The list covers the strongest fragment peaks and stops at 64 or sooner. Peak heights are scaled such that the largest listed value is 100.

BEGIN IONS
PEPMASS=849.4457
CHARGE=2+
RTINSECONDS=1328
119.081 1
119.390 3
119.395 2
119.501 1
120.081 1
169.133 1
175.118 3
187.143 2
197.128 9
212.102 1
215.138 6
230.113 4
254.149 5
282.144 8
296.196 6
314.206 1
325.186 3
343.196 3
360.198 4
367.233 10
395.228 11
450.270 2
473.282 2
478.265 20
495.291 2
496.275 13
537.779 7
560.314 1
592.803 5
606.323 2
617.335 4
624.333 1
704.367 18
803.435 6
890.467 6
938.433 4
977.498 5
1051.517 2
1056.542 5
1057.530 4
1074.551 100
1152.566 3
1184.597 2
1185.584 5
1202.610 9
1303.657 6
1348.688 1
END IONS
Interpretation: unassigned
Measured neutral mass: 1696.877 Da

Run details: Source species: Mus musculus. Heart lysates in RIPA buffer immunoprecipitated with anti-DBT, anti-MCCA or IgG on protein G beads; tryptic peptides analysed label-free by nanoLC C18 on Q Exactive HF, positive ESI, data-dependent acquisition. Recorded for this sample: genotype: wild type; treatment: anti-MCCA antibody pull-down. Cleaved with trypsin. The fragmentation method was HCD.